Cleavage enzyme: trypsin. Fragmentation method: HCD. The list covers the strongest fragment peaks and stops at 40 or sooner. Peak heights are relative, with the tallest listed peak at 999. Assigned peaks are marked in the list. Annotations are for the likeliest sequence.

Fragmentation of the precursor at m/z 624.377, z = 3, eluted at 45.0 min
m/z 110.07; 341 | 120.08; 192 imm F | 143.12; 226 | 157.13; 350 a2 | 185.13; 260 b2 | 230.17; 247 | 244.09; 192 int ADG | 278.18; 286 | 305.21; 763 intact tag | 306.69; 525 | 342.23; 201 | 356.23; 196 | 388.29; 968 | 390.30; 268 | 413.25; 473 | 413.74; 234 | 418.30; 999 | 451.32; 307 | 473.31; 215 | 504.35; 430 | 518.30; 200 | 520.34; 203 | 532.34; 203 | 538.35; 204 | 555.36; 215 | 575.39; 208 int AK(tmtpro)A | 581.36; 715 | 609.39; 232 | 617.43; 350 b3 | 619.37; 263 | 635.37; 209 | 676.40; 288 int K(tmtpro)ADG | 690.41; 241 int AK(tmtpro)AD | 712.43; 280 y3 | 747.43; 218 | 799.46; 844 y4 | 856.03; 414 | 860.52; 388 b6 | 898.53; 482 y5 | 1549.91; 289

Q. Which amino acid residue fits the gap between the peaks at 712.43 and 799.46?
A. The peaks are 87.03 apart, matching serine (S) with residue mass 87.03.

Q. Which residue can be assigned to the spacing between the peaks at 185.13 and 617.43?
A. It works out to 432.30, which fits lysine (K) with a TMTpro tag (residue mass 432.30).

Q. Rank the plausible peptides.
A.
1) LAK(tmtpro)ADGIVSK(tmtpro)NF (99%)

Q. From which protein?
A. Small ribosomal subunit protein eS21 (RPS21, P63220), residues 72 to 83.

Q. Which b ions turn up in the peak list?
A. b2, b3 and b6.